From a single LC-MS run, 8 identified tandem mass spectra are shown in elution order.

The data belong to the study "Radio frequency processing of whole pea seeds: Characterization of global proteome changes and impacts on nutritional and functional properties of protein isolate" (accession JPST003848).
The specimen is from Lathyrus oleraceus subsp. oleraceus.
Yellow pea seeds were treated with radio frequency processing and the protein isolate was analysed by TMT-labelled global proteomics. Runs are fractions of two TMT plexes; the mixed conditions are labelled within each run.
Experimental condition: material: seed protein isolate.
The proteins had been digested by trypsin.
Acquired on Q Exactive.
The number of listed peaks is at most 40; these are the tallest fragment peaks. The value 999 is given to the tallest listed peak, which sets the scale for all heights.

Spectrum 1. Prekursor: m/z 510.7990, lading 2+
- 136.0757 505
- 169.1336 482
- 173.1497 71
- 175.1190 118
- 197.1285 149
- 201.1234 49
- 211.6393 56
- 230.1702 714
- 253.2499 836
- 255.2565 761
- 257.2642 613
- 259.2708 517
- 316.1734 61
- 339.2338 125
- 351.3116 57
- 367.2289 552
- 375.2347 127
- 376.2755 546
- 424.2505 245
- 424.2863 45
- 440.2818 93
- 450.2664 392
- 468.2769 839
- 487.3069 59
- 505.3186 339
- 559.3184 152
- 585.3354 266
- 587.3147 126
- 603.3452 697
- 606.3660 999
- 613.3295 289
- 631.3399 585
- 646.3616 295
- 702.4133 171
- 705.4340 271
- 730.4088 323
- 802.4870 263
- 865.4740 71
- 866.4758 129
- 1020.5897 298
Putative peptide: [+229.1629]-TSLDISR
Confidence: 0.90
PTMs: a TMT 6/10/11-plex tag on the N-terminus; Formula: C40[13C]4H78N11[15N]O15; Calculated monoisotopic mass: 1019.5814 Da; Share of listed intensity explained: 19%
Assignments: 175.1190 y1; 230.1702 tag ion; 375.2347 y3; 585.3354 y5-18; 603.3452 y5; 646.3616 b4; 1020.5897 p
Probable second peptide in the scan: [+229.1629]-HTYVPVTEK[+229.1629]/3 at m/z 511.30, with 376.2755 y1; 468.2769 b2; 505.3186 y2; 606.3660 y3; 631.3399 b3; 705.4340 y4; 730.4088 b4; 802.4870 y5

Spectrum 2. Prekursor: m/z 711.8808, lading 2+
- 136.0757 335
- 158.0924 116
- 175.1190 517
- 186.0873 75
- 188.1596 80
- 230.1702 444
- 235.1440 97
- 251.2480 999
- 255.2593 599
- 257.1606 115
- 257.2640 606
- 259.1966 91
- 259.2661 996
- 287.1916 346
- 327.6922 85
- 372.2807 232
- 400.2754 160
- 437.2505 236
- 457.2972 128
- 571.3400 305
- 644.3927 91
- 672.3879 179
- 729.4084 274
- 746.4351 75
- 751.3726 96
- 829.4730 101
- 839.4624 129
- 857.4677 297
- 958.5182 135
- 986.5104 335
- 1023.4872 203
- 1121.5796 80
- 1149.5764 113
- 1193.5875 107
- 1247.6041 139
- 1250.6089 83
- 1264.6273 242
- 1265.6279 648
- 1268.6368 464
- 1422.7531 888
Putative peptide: [+229.1629]-GIGNTGQEYVR
Confidence: 0.99
PTMs: a TMT 6/10/11-plex tag on the N-terminus; Formula: C58[13C]4H100N17[15N]O20; Calculated monoisotopic mass: 1421.7466 Da; Share of listed intensity explained: 53%
Assignments: 136.0757 imm. Y; 158.0924 y1-17; 175.1190 y1; 230.1702 tag ion; 257.1606 y2-17; 259.1966 a1; 287.1916 b1; 372.2807 a2; 400.2754 b2; 437.2505 y3; 457.2972 b3; 571.3400 b4; 644.3927 a5; 672.3879 b5; 729.4084 b6; 751.3726 y6; 829.4730 a7; 839.4624 b7-18; 857.4677 b7; 958.5182 a8; 986.5104 b8; 1023.4872 y9; 1121.5796 a9; 1149.5764 b9; 1422.7531 p

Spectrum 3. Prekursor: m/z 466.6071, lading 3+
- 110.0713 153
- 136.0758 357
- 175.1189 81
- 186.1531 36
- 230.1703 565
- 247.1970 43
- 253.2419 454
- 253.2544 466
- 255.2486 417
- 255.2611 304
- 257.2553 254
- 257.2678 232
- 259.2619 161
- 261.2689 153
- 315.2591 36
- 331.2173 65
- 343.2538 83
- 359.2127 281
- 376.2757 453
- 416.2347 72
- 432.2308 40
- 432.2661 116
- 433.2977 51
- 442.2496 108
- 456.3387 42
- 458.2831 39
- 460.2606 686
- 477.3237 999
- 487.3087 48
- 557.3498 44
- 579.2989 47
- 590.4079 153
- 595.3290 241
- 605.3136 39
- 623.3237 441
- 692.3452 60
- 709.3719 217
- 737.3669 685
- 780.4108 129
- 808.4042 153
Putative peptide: [+229.1629]-ETYNAITK[+229.1629]
Confidence: 0.99
PTMs: a TMT 6/10/11-plex tag on the N-terminus and a TMT 6/10/11-plex tag on K8; Formula: C57[13C]8H106N12[15N]2O19; Calculated monoisotopic mass: 1396.7968 Da; Share of listed intensity explained: 63%; Source protein: Aconitate hydratase (KIW84_024425, A0A9D4YK54); Protein's organism: Pisum sativum
Assignments: 136.0758 imm. Y; 230.1703 tag ion; 331.2173 a1; 359.2127 b1; 376.2757 y1; 432.2661 a2; 442.2496 b2-18; 460.2606 b2; 477.3237 y2; 590.4079 y3; 595.3290 a3; 605.3136 b3-18; 623.3237 b3; 709.3719 a4; 737.3669 b4; 780.4108 a5; 808.4042 b5

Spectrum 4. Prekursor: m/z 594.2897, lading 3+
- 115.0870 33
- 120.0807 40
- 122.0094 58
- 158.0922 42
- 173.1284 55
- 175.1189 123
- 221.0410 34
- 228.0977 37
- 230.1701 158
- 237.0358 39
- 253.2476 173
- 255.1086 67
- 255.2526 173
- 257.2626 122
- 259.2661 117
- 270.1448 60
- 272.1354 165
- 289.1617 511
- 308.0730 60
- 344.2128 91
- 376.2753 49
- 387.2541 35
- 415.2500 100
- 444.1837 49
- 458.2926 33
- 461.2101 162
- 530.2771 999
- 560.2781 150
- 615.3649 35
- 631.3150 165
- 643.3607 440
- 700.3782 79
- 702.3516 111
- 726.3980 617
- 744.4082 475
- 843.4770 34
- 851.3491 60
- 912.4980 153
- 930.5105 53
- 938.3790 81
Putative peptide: [+229.1629]-NADITVSC[+45.9877]AAVGDNR
Confidence: 0.90
Assignments: 158.0922 y1-17; 175.1189 y1; 221.0410 int(C[+45.9877]A); 230.1701 tag ion; 237.0358 int(SC[+45.9877]); 272.1354 y2-17; 289.1617 y2; 308.0730 int(SC[+45.9877]A); 344.2128 b1; 387.2541 a2; 415.2500 b2; 444.1837 y4-17; 461.2101 y4; 530.2771 b3; 560.2781 y5; 615.3649 a4; 631.3150 y6; 643.3607 b4; 702.3516 y7; 726.3980 b5-18; 744.4082 b5; 843.4770 b6; 851.3491 y8; 912.4980 b7-18; 930.5105 b7; 938.3790 y9

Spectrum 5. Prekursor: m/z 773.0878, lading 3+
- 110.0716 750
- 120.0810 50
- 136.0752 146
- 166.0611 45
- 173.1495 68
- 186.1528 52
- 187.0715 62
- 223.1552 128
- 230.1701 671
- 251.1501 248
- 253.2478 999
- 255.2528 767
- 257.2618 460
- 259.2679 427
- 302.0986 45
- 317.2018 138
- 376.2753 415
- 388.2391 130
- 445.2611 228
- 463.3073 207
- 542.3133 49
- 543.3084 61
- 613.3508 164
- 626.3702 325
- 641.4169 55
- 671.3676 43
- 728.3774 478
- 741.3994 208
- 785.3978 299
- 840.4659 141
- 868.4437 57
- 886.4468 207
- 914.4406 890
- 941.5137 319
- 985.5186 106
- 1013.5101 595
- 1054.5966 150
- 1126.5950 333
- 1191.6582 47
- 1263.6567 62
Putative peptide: [+229.1629]-SAGPADGEVIHLTVDYSK[+229.1629]
Confidence: 0.99
PTMs: a TMT 6/10/11-plex tag on the N-terminus and a TMT 6/10/11-plex tag on K18; Formula: C97[13C]8H167N23[15N]2O33; Calculated monoisotopic mass: 2316.2367 Da; Share of listed intensity explained: 71%
Assignments: 110.0716 imm. H; 136.0752 imm. Y; 187.0715 int(AD); 223.1552 y2-18^2; 230.1701 tag ion; 251.1501 int(IH); 302.0986 int(DGE); 317.2018 b1; 376.2753 y1; 388.2391 b2; 445.2611 b3; 463.3073 y2; 542.3133 b4; 613.3508 b5; 626.3702 y3; 728.3774 b6; 741.3994 y4; 785.3978 b7; 840.4659 y5; 886.4468 a8; 914.4406 b8; 941.5137 y6; 985.5186 a9; 1013.5101 b9; 1054.5966 y7; 1126.5950 b10; 1191.6582 y8; 1263.6567 b11

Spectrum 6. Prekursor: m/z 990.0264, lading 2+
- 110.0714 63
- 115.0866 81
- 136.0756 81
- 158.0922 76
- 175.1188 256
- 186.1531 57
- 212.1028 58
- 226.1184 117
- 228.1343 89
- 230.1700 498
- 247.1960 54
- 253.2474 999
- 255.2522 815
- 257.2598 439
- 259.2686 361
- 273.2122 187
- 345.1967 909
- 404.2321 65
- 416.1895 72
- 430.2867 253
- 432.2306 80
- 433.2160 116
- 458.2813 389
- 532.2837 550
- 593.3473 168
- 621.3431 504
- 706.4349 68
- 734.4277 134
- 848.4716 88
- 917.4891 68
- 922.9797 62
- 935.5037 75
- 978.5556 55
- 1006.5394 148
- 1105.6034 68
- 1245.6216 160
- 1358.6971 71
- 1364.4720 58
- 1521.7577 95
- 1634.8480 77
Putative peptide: [+229.1629]-DLYINSAVQVDVSGNR
Confidence: 0.99
PTMs: a TMT 6/10/11-plex tag on the N-terminus; Formula: C82[13C]4H140N23[15N]O29; Calculated monoisotopic mass: 1978.0323 Da; Share of listed intensity explained: 59%
Assignments: 136.0756 imm. Y; 158.0922 y1-17; 175.1188 y1; 228.1343 int(IN); 230.1700 tag ion; 345.1967 b1; 416.1895 y4-17; 430.2867 a2; 433.2160 y4; 458.2813 b2; 532.2837 y5; 593.3473 a3; 621.3431 b3; 706.4349 a4; 734.4277 b4; 848.4716 b5; 917.4891 b6-18; 935.5037 b6; 1006.5394 b7; 1105.6034 b8; 1245.6216 y12; 1358.6971 y13; 1521.7577 y14; 1634.8480 y15

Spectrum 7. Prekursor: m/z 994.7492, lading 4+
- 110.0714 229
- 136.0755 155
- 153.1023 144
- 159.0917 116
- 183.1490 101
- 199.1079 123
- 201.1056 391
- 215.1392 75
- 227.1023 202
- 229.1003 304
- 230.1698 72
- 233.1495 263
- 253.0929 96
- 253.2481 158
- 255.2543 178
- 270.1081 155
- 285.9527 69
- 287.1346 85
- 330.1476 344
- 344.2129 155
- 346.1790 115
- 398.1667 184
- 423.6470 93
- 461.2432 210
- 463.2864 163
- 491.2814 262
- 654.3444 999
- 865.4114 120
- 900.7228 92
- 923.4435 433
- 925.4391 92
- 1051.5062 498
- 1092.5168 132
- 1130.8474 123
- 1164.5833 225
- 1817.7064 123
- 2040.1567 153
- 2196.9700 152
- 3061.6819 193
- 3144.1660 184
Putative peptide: [+229.1629]-NFYPGDQLPIWHDELEAHDSLLDIIGAPEPMTI
Confidence: 0.90
PTMs: a TMT 6/10/11-plex tag on the N-terminus; Formula: C179[13C]4H272N41[15N]O55S; Calculated monoisotopic mass: 3974.9603 Da; Share of listed intensity explained: 74%; Source protein: Proteasome subunit beta (KIW84_050865, A0A9D4WIJ8); Protein's organism: Pisum sativum
Assignments: 110.0714 imm. H; 136.0755 imm. Y; 159.0917 imm. W; 199.1079 int(PE-28); 201.1056 int(PM-28); 215.1392 y2-18; 227.1023 int(PE); 229.1003 int(PM); 230.1698 tag ion; 233.1495 y2; 253.0929 int(HD); 270.1081 int(PGD); 330.1476 int(PMT); 344.2129 b1; 346.1790 y3-18; 398.1667 int(PGDQ); 461.2432 y4; 463.2864 a2; 491.2814 b2; 654.3444 b3; 865.4114 b20^3; 923.4435 b6; 1051.5062 b7; 1164.5833 b8

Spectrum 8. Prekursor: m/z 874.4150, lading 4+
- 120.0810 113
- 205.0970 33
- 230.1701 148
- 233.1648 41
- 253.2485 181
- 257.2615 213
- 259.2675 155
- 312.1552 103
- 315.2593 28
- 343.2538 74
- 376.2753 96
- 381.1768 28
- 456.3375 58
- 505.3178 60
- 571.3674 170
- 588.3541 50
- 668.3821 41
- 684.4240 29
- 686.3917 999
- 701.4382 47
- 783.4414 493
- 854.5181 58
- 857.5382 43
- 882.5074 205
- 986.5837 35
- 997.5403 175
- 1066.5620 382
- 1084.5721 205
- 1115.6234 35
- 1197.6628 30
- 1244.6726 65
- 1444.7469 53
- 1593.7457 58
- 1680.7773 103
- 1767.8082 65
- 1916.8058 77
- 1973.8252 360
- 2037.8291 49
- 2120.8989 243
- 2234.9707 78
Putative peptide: [+229.1629]-LLDDPVDSIIFGC[+45.9877]SSC[+45.9877]AEEEERLM[+15.9949]EK[+229.1629]
Confidence: 0.90
Source protein: Cupin type-1 domain-containing protein (KIW84_024656, A0A9D5BCZ9); Protein's organism: Pisum sativum
Assignments: 120.0810 imm. F; 205.0970 int(FG); 230.1701 tag ion; 312.1552 int(DPV); 315.2593 a1; 343.2538 b1; 376.2753 y1; 456.3375 b2; 505.3178 y2; 571.3674 b3; 588.3541 y3-64; 668.3821 b4-18; 686.3917 b4; 701.4382 y4-64; 783.4414 b5; 854.5181 a6; 857.5382 y5-64; 882.5074 b6; 986.5837 y6-64; 997.5403 b7; 1066.5620 b8-18; 1084.5721 b8; 1115.6234 y7-64; 1197.6628 b9; 1244.6726 y8-64; 1444.7469 y10-64; 1593.7457 y11-64; 1680.7773 y12-64; 1767.8082 y13-64; 1916.8058 y14-64; 1973.8252 y15-64; 2037.8291 y15; 2120.8989 y16-64